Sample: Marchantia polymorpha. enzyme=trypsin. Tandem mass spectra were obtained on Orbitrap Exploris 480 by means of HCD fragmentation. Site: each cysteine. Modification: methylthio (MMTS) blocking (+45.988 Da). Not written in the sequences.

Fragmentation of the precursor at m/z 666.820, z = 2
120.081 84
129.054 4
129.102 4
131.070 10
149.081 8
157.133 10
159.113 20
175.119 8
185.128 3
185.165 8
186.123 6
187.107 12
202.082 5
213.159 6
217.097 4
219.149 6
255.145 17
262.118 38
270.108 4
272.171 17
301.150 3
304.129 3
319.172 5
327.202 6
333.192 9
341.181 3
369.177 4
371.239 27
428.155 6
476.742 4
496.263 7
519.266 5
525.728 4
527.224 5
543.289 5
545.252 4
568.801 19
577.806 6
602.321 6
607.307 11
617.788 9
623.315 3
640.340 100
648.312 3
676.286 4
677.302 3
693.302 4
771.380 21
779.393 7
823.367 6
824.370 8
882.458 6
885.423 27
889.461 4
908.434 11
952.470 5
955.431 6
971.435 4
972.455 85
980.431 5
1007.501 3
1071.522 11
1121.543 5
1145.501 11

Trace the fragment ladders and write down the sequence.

The neutral mass calculated from the precursor m/z 666.820 and charge 2+ is 1331.625 Da.

y series (read from the C-terminus; start 19.018, water plus a proton):
y1 175.119: +156.101 = R
y2 272.171: +97.052 = P
y3 371.239: +99.068 = V
y5 543.289: +172.050 = a gap that could be D + G
y6 640.340: +97.051 = P
y7 771.380: +131.040 = M
y8 885.423: +114.043 = N
y9 972.455: +87.032 = S
y10 1071.522: +99.067 = V
Mass difference, last y ion to MH+: 261.11 = a gap that could be F + N

b ions read from the N-terminal end; the starting point is a proton (1.007):
b? 262.118: +261.111 = a gap that could be F + N
b? 693.302: +431.184 = a gap, left open

Reading, N- to C-terminus: <gap 261.111>VSNMP<gap 172.050>VPR (unresolved stretches are given as masses).

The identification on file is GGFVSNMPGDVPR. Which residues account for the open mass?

Gap 261.111 -> GGF (261.111)
Gap 172.050 -> GD (172.048)
Total: 1331.629 Da calculated, 1331.625 Da from the precursor.

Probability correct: 99%
Assignments:
y6: 640.340
y9: 972.455
Imm-F: 120.081
b3: 262.118
y8: 885.423
y3: 371.239
y7: 771.380
VS-CO internal: 159.113
y2: 272.171
y2-NH3: 255.145
VS internal: 187.107
y10: 1071.522
y1: 175.119
y9-NH3: 955.431
y5: 543.289
SN internal: 202.082
PGD internal: 270.108
PGDV internal: 369.177
b7: 693.302
y6-NH3: 623.315
VSN internal: 301.150
Probable co-eluting peptide: VLNVETAPSEFK/2 at m/z 667.35, with b2 213.159, b3 327.202, y5 607.307, y7 779.393, y8 908.434, y9 1007.501, y10 1121.543